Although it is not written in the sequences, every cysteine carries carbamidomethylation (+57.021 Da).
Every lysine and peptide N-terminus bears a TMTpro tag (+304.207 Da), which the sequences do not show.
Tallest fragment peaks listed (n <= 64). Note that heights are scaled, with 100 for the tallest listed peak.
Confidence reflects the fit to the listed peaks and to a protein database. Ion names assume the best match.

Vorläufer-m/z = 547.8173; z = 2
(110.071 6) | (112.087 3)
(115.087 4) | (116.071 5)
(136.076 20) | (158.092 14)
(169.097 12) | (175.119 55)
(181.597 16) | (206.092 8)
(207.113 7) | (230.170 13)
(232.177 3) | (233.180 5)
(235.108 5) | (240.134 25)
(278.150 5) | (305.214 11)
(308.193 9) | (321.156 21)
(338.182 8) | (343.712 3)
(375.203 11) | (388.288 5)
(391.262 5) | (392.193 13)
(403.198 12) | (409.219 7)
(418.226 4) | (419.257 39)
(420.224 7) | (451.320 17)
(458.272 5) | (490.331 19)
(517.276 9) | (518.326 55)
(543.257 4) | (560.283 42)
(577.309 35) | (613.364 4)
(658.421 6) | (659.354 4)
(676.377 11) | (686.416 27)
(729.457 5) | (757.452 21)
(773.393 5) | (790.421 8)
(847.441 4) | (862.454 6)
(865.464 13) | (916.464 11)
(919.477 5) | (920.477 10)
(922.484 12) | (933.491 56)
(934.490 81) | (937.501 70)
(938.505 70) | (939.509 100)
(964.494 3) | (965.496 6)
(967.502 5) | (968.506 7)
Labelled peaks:
m/z 518.33: b2
m/z 175.12: y1
m/z 560.28: y5-NH3
m/z 419.26: b1
m/z 577.31: y5
m/z 686.42: b4
m/z 240.13: int PAA
m/z 757.45: b5
m/z 321.16: y2-NH3
m/z 136.08: immonium Y
m/z 490.33: a2
m/z 158.09: y1-NH3
m/z 392.19: y3-NH3
m/z 403.20: int PAAY
m/z 305.21: tag ion
m/z 676.38: y6
m/z 338.18: y2
m/z 409.22: y3
m/z 658.42: a4
m/z 391.26: a1
m/z 729.46: a5
m/z 659.35: y6-NH3
m/z 112.09: immonium R-NH3
Matches: {"NVPAAYR": 0.99}
Modifications: only the fixed ones | Precursor error: -0.4 ppm | Bond coverage: 5 of 6 | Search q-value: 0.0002 | From protein: Cation-dependent mannose-6-phosphate receptor (M6pr, P24668) | Species: Mus musculus | Measured neutral mass: 1093.620 Da | Order not fixed by the main ion series: P3-A4

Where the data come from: This sample is of Mus musculus origin. The sample: material: liver; mixed channels: liver from 8 mouse strains (129S1/SvImJ, A/J, C57BL/6J, CAST/EiJ, NOD/ShiLtJ, NZO/HlLtJ, PWK/PhJ, WSB/EiJ). The proteins were cleaved with trypsin. Run on Orbitrap Eclipse, fragmented with HCD.